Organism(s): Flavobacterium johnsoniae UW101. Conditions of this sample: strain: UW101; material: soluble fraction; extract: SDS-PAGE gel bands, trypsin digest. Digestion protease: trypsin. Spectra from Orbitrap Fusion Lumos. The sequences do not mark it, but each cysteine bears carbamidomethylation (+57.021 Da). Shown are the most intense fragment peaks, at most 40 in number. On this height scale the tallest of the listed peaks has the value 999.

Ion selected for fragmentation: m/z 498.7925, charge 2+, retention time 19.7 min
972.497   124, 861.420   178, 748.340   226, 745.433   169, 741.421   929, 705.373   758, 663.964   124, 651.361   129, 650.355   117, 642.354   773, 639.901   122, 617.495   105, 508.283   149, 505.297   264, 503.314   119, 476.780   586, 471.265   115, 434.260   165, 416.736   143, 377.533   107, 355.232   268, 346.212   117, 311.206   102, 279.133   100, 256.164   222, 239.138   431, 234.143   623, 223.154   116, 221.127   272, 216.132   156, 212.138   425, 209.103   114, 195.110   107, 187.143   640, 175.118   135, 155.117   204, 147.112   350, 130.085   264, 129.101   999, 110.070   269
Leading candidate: [Delta:H(2)C(2)]-TKVHASISK
Assignment confidence: 0.80
Alternative assignments: none in contention
Precursor neutral mass: 995.570 Da
Marked peaks: 110.070: immonium H; 129.101: y1-H2O; 130.085: y1-NH3; 147.112: y1; 209.103: int(HA); 216.132: y2-H2O; 234.143: y2; 239.138: b2-NH3; 256.164: b2; 355.232: b3; 416.736: b8-H2O++; 434.260: y4; 505.297: y5; 642.354: y6; 650.355: b6; 741.421: y7; 745.433: b7-H2O